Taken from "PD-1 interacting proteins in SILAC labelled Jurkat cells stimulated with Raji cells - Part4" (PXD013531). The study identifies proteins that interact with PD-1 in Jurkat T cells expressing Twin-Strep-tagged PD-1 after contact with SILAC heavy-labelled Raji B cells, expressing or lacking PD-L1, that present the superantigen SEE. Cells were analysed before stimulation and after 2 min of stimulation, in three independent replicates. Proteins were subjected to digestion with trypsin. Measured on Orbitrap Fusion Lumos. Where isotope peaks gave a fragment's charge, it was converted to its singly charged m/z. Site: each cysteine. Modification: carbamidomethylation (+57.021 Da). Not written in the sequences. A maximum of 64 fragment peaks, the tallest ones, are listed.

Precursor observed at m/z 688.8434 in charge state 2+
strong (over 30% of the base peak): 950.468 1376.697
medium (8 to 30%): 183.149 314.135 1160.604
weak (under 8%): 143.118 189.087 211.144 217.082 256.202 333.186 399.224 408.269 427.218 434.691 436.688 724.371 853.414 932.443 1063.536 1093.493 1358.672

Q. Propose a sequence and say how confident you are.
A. SEPIPESNDGPVK[Label:13C(6)15N(2)] 99%

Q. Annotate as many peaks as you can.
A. 408.269: y(4), 724.371: y(7), 853.414: y(8), 950.468: y(9), 1160.604: y(11), 217.082: b(2), 314.135: b(3), 427.218: b(4), 189.087: a(2), 399.224: a(4), 183.149: PI-CO internal, 211.144: PI internal

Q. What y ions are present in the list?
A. y4, y7, y8, y9 and y11.

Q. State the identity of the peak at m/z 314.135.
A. m/z 314.135 is assigned as b(3), that is, the first 3 residues (SEP), charge 1+.

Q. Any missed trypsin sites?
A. Count: 0.